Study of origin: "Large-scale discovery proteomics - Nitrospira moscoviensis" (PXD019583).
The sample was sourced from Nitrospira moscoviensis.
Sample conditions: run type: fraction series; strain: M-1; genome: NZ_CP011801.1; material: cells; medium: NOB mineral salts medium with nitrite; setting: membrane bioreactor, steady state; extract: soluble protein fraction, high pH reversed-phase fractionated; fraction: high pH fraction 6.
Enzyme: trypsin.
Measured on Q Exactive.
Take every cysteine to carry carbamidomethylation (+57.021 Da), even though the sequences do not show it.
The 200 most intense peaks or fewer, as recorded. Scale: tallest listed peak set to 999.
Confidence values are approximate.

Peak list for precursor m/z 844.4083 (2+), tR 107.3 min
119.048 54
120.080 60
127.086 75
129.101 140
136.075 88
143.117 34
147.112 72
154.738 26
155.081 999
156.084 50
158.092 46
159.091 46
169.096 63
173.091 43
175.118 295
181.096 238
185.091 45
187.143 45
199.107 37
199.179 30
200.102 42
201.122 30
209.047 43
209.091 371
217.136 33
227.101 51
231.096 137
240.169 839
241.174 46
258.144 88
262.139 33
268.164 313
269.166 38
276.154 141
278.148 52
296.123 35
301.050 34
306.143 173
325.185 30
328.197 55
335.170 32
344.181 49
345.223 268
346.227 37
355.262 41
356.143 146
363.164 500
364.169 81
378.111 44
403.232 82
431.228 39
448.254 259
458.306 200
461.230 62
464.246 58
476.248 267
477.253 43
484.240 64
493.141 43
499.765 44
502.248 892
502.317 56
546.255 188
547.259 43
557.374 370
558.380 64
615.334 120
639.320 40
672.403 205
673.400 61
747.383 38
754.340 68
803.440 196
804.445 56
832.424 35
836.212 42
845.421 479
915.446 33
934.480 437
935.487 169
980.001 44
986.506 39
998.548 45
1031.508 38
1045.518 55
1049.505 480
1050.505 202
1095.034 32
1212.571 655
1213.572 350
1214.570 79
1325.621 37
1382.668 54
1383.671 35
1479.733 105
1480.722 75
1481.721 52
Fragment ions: 175.118 [y1], 345.223 [y3], 458.306 [y4], 557.374 [y5], 672.403 [y6], 803.440 [y7], 934.480 [y8], 1049.505 [y9], 1212.571 [y10], 1382.668 [y12], 1479.733 [y13], 209.091 [b2], 306.143 [b3], 363.164 [b4], 476.248 [b5], 754.340 [b7], 158.092 [y1-NH3], 328.197 [y3-NH3], 181.096 [a2], 278.148 [a3], 335.170 [a4], 448.254 [a5], 127.086 [internal PG-CO], 155.081 [internal PG], 268.164 [internal PGL], 378.111 [internal DMM], 431.228 [internal PGLY], 493.141 [internal DMMD], 546.255 [internal PGLYD], 136.075 [imm Y], 156.084 [internal PG iso1], 269.166 [internal PGL iso1], 346.227 [y3 iso1], 364.169 [b4 iso1], 477.253 [b5 iso1], 547.259 [internal PGLYD iso1], 558.380 [y5 iso1], 804.445 [y7 iso1], 935.487 [y8 iso1], 1050.505 [y9 iso1], 1213.572 [y10 iso1], 1214.570 [y10 iso2], 1383.671 [y12 iso1]
Best match: [Gln->pyro-Glu]-QPPGLYDMMDVLGLR (secure, 99%)
Elemental formula: C75H118N18O22S2 | Mass error: -5.3 ppm | Matched intensity: 62% | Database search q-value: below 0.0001 | From protein: 4-hydroxy-tetrahydrodipicolinate reductase (dapB, A0A0K2G7A9) | Observed mass: 1686.802 Da | Residues whose order the peaks leave open: Q1-P2, G13-L14